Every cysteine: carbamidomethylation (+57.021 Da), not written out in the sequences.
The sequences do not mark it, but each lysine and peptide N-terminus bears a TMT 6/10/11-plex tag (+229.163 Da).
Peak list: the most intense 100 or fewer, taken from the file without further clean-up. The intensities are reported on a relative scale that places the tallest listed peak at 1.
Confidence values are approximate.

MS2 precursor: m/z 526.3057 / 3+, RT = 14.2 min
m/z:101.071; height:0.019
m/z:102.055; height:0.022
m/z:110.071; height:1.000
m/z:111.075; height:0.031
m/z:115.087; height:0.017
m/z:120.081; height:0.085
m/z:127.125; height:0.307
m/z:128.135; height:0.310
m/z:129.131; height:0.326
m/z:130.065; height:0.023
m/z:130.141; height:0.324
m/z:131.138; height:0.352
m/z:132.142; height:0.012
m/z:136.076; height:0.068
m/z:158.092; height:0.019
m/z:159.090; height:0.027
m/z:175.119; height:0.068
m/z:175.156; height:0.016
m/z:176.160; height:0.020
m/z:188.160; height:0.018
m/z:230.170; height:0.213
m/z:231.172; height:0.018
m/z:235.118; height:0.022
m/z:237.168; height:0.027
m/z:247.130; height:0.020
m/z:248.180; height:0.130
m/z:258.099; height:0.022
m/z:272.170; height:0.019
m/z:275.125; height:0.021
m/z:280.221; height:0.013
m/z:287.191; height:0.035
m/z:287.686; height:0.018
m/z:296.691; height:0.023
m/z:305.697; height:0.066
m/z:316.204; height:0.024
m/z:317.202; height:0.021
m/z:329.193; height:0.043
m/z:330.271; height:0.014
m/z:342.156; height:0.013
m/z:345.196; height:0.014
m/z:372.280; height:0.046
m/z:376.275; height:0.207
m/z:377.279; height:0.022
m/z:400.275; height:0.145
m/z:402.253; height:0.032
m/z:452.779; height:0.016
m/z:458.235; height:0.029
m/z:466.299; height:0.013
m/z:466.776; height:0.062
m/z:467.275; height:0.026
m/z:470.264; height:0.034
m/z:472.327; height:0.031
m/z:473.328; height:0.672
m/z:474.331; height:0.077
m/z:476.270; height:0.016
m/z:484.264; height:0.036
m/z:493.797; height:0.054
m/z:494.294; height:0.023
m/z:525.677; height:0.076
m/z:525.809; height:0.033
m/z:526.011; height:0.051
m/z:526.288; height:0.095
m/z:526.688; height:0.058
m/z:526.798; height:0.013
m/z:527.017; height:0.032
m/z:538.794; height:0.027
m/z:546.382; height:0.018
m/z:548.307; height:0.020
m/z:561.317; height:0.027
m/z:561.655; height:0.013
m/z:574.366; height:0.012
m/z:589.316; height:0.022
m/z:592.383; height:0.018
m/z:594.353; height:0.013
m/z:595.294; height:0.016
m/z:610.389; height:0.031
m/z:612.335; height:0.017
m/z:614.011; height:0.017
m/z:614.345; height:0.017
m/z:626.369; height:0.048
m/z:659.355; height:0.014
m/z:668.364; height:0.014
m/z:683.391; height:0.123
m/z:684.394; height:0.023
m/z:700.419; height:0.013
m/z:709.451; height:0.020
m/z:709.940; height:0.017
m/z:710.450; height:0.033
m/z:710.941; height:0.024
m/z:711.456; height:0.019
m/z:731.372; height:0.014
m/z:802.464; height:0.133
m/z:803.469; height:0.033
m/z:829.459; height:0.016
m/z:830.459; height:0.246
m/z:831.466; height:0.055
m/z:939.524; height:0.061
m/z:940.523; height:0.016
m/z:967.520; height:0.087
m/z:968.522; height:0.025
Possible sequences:
- GLPEGFHHPK (very strong)
Modified residues: only the fixed ones | Chemical formula: C68[13C]8H115N17[15N]2O17 | Monoisotopic mass: 1575.8927 Da | Error: +1.6 ppm | From protein: Sulfide:quinone oxidoreductase, mitochondrial (SQOR, A0A8V0YSC1) | Residues: 156-165 | Species: Gallus gallus | Order taken from the database: P3-E4
Ions assigned: {"376.275": "y1", "473.328": "y2", "237.168": "y2(2+)", "610.389": "y3", "305.697": "y3(2+)", "476.270": "y6(2+)", "589.316": "y8(2+)", "287.191": "b1", "400.275": "b2", "626.369": "b4", "683.391": "b5", "830.459": "b6", "967.520": "b7", "484.264": "b7(2+)", "372.280": "a2", "802.464": "a6", "939.524": "a7", "235.118": "int(HP)", "247.130": "int(HH-28)", "275.125": "int(HH)", "342.156": "int(GFH)", "102.055": "imm. E", "110.071": "imm. H", "120.081": "imm. F", "230.170": "tag ion", "127.125": "tag reporter", "128.135": "tag reporter", "129.131": "tag reporter", "130.141": "tag reporter", "131.138": "tag reporter", "111.075": "imm. H iso1", "132.142": "tag reporter iso1", "231.172": "tag ion iso1", "377.279": "y1 iso1", "474.331": "y2 iso1", "684.394": "b5 iso1", "803.469": "a6 iso1", "831.466": "b6 iso1", "940.523": "a7 iso1", "968.522": "b7 iso1"}

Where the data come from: The sample under study is from Gallus gallus. Experimental condition: strain: specific-pathogen-free chicken; material: bursa of Fabricius; fraction: 5. The proteins underwent trypsin digestion. Peptides were fragmented with HCD and the spectra were recorded on Q Exactive Plus.